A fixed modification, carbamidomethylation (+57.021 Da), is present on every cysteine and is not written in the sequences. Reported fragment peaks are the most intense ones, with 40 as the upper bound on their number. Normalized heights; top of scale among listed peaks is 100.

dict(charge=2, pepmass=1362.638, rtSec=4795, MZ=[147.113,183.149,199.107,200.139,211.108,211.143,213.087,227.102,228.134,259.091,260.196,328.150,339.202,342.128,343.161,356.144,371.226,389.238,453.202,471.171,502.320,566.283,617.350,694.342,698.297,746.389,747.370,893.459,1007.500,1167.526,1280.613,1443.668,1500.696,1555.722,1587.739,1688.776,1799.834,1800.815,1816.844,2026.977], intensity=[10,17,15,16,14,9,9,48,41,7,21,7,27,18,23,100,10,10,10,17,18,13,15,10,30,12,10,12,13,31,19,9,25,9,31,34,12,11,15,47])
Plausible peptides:
1) NLDPEEPIQTSGYICNFEDLEIK (near certain, 99%)
Chemical formula: C119H182N28O43S; Calculated mass: 2723.2636 Da; Matched intensity: 93%; From protein: WD repeat-containing protein 35 (Wdr35, Q8BND3); Protein's organism: Mus musculus; Order taken from the database: N1-L2, P4-E6, P7-I8
Peak identities: 147.113 is y1, 183.149 is internal PI-CO, 199.107 is internal PE-CO, 200.139 is a2, 211.108 is b2-NH3, 211.143 is internal PI, 213.087 is internal DP, 227.102 is internal PE, 228.134 is b2, 259.091 is internal EE, 260.196 is y2, 339.202 is internal PIQ, 342.128 is internal DPE, 343.161 is b3, 356.144 is internal PEE, 371.226 is y3-H2O, 389.238 is y3, 471.171 is internal DPEE, 502.320 is y4, 566.283 is internal PEEPI, 617.350 is y5, 694.342 is internal PEEPIQ, 698.297 is b6, 746.389 is y6, 893.459 is y7, 1007.500 is y8, 1167.526 is y9, 1280.613 is y10, 1443.668 is y11, 1500.696 is y12, 1587.739 is y13, 1688.776 is y14, 1816.844 is y15, 2026.977 is y17

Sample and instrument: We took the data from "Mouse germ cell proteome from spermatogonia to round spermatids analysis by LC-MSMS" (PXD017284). Biological source: Mus musculus. Sample details: material: male germ cells; time: round spermatids; fraction: fraction 1. Digestion: trypsin. MS2 spectra: HCD, acquired on Q Exactive HF.